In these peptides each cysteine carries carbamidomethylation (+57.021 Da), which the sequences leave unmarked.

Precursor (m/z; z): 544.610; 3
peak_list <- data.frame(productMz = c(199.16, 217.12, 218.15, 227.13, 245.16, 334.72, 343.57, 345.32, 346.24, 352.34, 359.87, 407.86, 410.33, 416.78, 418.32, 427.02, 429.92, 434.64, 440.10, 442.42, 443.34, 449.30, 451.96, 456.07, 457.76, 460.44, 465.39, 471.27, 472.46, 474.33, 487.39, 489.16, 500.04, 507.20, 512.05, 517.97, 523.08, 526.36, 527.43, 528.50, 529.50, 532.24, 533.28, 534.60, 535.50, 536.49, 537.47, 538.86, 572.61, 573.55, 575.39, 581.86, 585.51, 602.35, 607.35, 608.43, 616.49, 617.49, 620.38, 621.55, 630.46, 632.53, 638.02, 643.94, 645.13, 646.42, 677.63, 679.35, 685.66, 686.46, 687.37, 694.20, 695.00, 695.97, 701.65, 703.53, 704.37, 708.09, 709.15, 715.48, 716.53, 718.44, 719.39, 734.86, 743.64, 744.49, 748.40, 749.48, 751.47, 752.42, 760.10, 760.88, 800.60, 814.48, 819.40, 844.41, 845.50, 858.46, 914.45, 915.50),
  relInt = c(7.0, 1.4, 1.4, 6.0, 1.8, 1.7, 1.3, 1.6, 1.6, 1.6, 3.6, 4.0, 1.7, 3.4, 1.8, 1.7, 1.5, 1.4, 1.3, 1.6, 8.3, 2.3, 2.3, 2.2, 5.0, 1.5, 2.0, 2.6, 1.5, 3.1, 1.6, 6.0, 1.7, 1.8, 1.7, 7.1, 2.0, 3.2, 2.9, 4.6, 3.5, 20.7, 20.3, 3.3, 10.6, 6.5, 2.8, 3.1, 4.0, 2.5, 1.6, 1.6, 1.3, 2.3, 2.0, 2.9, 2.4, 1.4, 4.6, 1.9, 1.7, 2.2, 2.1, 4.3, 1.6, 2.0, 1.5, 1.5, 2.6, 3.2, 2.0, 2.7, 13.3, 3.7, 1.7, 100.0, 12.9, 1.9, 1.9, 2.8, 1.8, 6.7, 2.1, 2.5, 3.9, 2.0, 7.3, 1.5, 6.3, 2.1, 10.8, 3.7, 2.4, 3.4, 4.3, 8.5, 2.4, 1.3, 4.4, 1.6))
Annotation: 532.24 y4, 718.44 y5, 416.78 y6++, 703.53 y11++, 760.10 y12++, 227.13 b2, 914.45 b8, 199.16 a2, 719.39 y5 isotope, 915.50 b8 isotope
Ranking: {"IINKEDSNWWQAK": "99%"}
PTMs: none
Elemental formula: C74H110N20O22
Cleavages seen: 5 of 12
Residues the ladder does not order: N3-S7, W10-K13

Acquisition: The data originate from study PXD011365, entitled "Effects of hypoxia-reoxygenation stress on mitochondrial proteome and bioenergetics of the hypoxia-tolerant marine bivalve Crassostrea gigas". This one is from Magallana gigas. Experimental condition: material: gill mitochondria; extract: phosphoprotein-enriched mitochondrial proteins. Proteins were subjected to digestion with trypsin. Fragment tolerance: 0.5 m/z.